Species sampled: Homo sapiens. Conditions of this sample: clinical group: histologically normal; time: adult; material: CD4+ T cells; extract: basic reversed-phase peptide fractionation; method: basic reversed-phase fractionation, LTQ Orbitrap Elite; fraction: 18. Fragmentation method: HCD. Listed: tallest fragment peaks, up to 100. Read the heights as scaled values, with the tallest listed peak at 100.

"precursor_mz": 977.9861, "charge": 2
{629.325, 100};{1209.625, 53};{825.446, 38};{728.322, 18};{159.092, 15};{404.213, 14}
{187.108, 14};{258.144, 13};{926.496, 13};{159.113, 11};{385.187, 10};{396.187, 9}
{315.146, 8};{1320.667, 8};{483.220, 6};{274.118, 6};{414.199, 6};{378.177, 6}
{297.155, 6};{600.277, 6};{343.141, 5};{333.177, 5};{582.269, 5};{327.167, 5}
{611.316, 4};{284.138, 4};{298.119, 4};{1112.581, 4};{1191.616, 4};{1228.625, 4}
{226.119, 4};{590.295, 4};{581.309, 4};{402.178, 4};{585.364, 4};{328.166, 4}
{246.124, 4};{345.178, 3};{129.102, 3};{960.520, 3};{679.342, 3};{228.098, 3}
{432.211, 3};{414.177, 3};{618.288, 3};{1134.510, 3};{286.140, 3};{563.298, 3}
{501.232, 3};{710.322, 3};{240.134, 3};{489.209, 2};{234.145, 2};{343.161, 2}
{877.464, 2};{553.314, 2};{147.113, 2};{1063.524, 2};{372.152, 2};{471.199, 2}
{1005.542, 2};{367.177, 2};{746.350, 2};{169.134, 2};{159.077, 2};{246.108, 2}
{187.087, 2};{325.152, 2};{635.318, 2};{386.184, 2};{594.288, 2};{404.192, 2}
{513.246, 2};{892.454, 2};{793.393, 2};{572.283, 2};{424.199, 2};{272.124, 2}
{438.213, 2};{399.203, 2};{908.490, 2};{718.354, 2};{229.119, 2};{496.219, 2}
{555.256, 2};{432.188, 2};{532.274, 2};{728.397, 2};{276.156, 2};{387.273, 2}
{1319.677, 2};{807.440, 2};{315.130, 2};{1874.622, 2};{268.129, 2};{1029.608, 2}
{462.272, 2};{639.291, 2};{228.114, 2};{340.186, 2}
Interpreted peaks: y1 = 147.11; y2 = 276.16; y3 = 333.18; y4 = 404.21; y5 = 532.27; y6 = 629.33; y7 = 728.40; y8 = 825.45; y9 = 926.50; y10 = 1112.58; y11 = 1209.63; b2 = 187.11; b3 = 258.14; b4 = 345.18; b5 = 432.21; b6 = 618.29; b7 = 746.35; y1-H2O = 129.10; y6-H2O = 611.32; y8-H2O = 807.44; y9-H2O = 908.49; y11-H2O = 1191.62; y12-H2O = 1319.68; y12-NH3 = 1320.67; b3-H2O = 240.13; b4-H2O = 327.17; b5-H2O = 414.20; b6-H2O = 600.28; a2 = 159.11; a6 = 590.30; a7 = 718.35; internal AS = 159.08; internal QP = 226.12; internal ASS-H2O = 228.10; internal ASS = 246.11; internal SW-CO = 246.12; internal SW = 274.12; internal PW = 284.14; internal PQA = 297.16; internal WQ = 315.15; internal PWT-H2O = 367.18; internal PWT = 385.19; internal SWQ = 402.18; internal ASSW = 432.19; internal PQAGE = 483.22; internal SSWQ = 489.21; internal QPWT = 513.25; internal PWTPV = 581.31; W immonium = 159.09
Peptide matches:
1) SVASSWQPWTPVPQAGEK, probability 99%
Modifications: none; Molecular formula: C89H131N23O27; Mass error: -0.4 ppm; Intensity explained: 73%; Cleavages seen: 16 of 17; Order not shown by the fragments: S1-V2